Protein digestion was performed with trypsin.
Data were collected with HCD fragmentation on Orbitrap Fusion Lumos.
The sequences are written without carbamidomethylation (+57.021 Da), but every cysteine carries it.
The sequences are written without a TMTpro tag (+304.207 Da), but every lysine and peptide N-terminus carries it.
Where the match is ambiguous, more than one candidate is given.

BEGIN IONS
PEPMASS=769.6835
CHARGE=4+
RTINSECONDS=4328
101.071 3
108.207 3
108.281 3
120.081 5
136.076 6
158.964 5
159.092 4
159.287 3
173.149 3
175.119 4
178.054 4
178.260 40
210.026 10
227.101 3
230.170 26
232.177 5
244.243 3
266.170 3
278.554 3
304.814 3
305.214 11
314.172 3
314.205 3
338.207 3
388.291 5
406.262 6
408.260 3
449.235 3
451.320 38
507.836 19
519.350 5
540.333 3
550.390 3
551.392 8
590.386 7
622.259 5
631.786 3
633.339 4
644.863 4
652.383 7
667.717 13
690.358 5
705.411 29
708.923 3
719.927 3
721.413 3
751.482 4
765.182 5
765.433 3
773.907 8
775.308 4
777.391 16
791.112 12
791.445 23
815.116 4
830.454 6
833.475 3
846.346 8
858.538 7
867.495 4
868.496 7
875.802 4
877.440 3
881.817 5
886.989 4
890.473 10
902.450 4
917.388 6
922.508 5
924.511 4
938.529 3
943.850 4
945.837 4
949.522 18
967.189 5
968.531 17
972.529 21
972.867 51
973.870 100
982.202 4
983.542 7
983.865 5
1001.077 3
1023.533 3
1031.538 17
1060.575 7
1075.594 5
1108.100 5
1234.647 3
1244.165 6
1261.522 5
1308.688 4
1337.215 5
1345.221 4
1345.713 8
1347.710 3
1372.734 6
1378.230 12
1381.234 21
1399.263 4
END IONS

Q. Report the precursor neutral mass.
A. With 1.00728 as the proton mass, (m/z − 1.00728) × 4 = 3074.705 Da.

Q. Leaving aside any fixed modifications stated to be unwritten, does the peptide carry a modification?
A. Nope.

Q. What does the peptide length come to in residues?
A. 19 residues in total.

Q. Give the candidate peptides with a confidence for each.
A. TLADQLEGREELLSSDMKK - 99%

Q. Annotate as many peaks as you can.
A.
451.32  y1
705.41  b4
791.45  y15+++ isotope
507.84  y3++
1031.54  b16++
667.72  y12+++
791.11  y15+++
305.21  intact tag
773.91  b11++
652.38  y6++
590.39  b3
406.26  b1
830.45  b12++
519.35  b2
1075.59  b7
765.18  precursor-H2O++++
875.80  b18+++
886.99  b13++
644.86  b9++
833.48  b5
708.92  y7++
1001.08  y12++
765.43  precursor-NH3++++
101.07  immonium Q

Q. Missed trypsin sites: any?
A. 2 skipped, after R9 and K18.

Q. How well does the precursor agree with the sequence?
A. Calculated m/z 769.6849 implies an error of -1.8 ppm.